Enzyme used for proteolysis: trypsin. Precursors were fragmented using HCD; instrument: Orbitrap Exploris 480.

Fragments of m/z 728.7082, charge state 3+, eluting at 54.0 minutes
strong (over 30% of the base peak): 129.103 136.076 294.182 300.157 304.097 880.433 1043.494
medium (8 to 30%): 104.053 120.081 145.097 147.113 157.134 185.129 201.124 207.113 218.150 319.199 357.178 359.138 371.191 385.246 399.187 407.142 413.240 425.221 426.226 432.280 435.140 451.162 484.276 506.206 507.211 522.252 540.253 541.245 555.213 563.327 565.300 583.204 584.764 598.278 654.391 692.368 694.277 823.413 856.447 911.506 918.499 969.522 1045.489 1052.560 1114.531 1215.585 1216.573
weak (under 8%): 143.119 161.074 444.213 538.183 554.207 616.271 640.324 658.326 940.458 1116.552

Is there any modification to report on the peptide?
No, nothing to report.

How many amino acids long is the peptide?
Number of residues: 21.

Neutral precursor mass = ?
Evaluating 3 × (m/z − 1.00728) gives 2183.103 Da.

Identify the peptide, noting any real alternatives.
LADIAGISDITAYGMEMLTAK
Chance of being right: 99%

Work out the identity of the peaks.
104.053 → M immonium
129.103 → y1-H2O
136.076 → Y immonium
147.113 → y1
157.134 → a2
185.129 → b2
201.124 → y2-NH3
218.150 → y2
300.157 → b3
319.199 → y3
357.178 → int DIAG
385.246 → a4
413.240 → b4
432.280 → y4
484.276 → b5
522.252 → y9++
563.327 → y5
654.391 → b7
692.368 → y6
823.413 → y7
856.447 → b9
880.433 → y8
969.522 → b10
1043.494 → y9
1052.560 → b11-H2O
1114.531 → y10
1215.585 → y11

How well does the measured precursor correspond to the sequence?
The calculated m/z equals 728.7024; accordingly, the error equals +7.9 ppm.

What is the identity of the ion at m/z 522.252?
The ion y9++ gives the peak at m/z 522.252; it corresponds to the last 9 residues (YGMEMLTAK), charge 2+.

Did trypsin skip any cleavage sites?
Count: 0.

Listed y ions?
y1, y2, y3, y4, y5, y6, y7, y8, y9, y10 and y11.